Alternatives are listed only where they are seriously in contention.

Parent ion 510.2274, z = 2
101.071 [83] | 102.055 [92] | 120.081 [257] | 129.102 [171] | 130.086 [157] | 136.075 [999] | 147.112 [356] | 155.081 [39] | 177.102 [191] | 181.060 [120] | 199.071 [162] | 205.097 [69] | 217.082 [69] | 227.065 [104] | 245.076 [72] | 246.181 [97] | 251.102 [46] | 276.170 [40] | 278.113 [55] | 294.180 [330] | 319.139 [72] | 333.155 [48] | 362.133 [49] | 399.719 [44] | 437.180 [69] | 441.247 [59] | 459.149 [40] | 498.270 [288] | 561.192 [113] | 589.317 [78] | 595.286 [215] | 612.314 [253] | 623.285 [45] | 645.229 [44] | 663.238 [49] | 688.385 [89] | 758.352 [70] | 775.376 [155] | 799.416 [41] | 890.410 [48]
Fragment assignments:
- 147.112: y1 +K
- 294.180: y2 +F
- 441.247: y3 +F
- 498.270: y4 +G
- 612.314: y5 +N
- 775.376: y6 +Y
- 890.410: y7 +D
- 245.076: b2 +ED
- 129.102: y1-H2O
- 130.086: y1-NH3
- 276.170: y2-H2O
- 595.286: y5-NH3
- 758.352: y6-NH3
- 227.065: b2-H2O
- 561.192: b5-H2O
- 102.055: a1
- 217.082: a2
- 177.102: internal GF-CO
- 205.097: internal GF
- 278.113: internal YN
- 319.139: internal NGF
- 120.081: immonium F
- 136.075: immonium Y
Rank 1: EDYNGFFK, 99%
Modified residues: none
Theoretical neutral mass: 1018.4396 Da
Error: +0.6 ppm
Order taken from the database: none

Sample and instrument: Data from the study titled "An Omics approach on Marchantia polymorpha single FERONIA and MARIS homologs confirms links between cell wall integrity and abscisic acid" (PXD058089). Taxon: Marchantia polymorpha. Conditions of this sample: run type: fraction series; material: thallus with rhizoids; pooled conditions: Tak-1, Tak-2, Mpfer-1, Mpmri-1; extract: strong cation exchange fractionation; fraction: SCX fraction 5. Enzymatic digestion was performed using trypsin. Instrument = Q Exactive Plus; fragmentation = HCD.